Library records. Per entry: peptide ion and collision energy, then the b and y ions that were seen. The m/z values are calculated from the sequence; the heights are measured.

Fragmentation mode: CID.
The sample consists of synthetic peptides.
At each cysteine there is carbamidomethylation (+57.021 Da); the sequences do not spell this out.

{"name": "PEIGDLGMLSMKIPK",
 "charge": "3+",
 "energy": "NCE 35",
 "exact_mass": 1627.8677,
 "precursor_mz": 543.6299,
 "moz": [179.1284, 227.1026, 243.1759, 244.1656, 308.6962, 340.1867, 352.2122, 357.2496, 397.2082, 485.3446, 502.7852, 512.2351, 616.3851, 616.8407, 625.3192, 636.8199, 645.3514, 682.3406, 693.3620, 703.4171, 741.8884, 766.4147, 813.3811, 816.5012, 926.4652, 947.5417, 1004.5631, 1013.4972, 1117.6472, 1144.5377, 1232.6741, 1272.6327, 1289.6956, 1385.7167],
 "rel_int": [1, 56, 2, 44, 2, 16, 19, 21, 4, 14, 12, 40, 30, 30, 6, 7, 53, 43, 36, 100, 5, 91, 56, 35, 10, 4, 6, 4, 1, 6, 1, 5, 2, 1],
 "assignment": ["y(3)(2+)", "b(2)", "y(4)(2+)", "y(2)", "y(5)(2+)", "b(3)", "y(6)(2+)", "y(3)", "b(4)", "y(4)", "y(9)(2+)", "b(5)", "y(5)", "y(11)(2+)", "b(6)", "b(12)(2+)", "y(12)(2+)", "b(7)", "b(13)(2+)", "y(6)", "b(14)(2+)", "y(14)(2+)", "b(8)", "y(7)", "b(9)", "y(8)", "y(9)", "b(10)", "y(10)", "b(11)", "y(11)", "b(12)", "y(12)", "b(13)"]}

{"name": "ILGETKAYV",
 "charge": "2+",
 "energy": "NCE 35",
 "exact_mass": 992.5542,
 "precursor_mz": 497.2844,
 "moz": [227.1754, 281.1496, 284.1969, 352.1867, 357.2133, 384.2003, 413.2395, 438.7449, 440.7424, 480.2816, 514.2871, 581.3293, 642.3821, 710.3719, 713.4192, 767.3934, 876.4825, 880.4775],
 "rel_int": [30, 3, 2, 1, 1, 1, 6, 7, 4, 3, 1, 10, 1, 3, 6, 100, 15, 6],
 "assignment": ["b(2)", "y(2)", "b(3)", "y(3)", "b(7)(2+)", "y(7)(2+)", "b(4)", "b(8)(2+)", "y(8)(2+)", "y(4)", "b(5)", "y(5)", "b(6)", "y(6)", "b(7)", "y(7)", "b(8)", "y(8)"]}

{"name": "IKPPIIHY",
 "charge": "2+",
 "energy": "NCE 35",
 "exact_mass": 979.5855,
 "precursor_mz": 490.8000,
 "moz": [182.0812, 242.1863, 273.1577, 275.1916, 319.1401, 321.6841, 339.2391, 370.2105, 400.2631, 432.2242, 434.2580, 436.2918, 545.3082, 549.3759, 642.3610, 662.4600, 739.4138, 799.5189, 867.5087],
 "rel_int": [3, 25, 1, 1, 1, 1, 1, 18, 4, 1, 2, 1, 1, 1, 2, 1, 100, 2, 1],
 "assignment": ["y(1)", "b(2)", "y(4)(2+)", "b(5)(2+)", "y(2)", "y(5)(2+)", "b(3)", "y(6)(2+)", "b(7)(2+)", "y(3)", "y(7)(2+)", "b(4)", "y(4)", "b(5)", "y(5)", "b(6)", "y(6)", "b(7)", "y(7)"]}

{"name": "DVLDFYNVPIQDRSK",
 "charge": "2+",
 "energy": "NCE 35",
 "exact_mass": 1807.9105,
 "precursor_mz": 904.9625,
 "moz": [328.1867, 390.2459, 422.2378, 443.2137, 505.2729, 528.7935, 590.2820, 610.3251, 633.3315, 683.8593, 741.3728, 746.4155, 753.3454, 797.9149, 831.9097, 843.4683, 847.4490, 867.3883, 942.5367, 966.4567, 1056.5796, 1063.5095, 1176.5935, 1219.6429, 1304.6521, 1366.7114, 1419.6791, 1481.7383, 1575.7802, 1594.8224, 1662.8123],
 "rel_int": [1, 6, 1, 3, 4, 1, 4, 3, 5, 32, 9, 2, 5, 13, 1, 100, 20, 6, 13, 21, 18, 1, 1, 15, 1, 5, 1, 3, 1, 1, 1],
 "assignment": ["b(3)", "y(3)", "y(7)(2+)", "b(4)", "y(4)", "y(9)(2+)", "b(5)", "y(10)(2+)", "y(5)", "y(11)(2+)", "y(12)(2+)", "y(6)", "b(6)", "y(13)(2+)", "b(14)(2+)", "y(7)", "y(14)(2+)", "b(7)", "y(8)", "b(8)", "y(9)", "b(9)", "b(10)", "y(10)", "b(11)", "y(11)", "b(12)", "y(12)", "b(13)", "y(13)", "b(14)"]}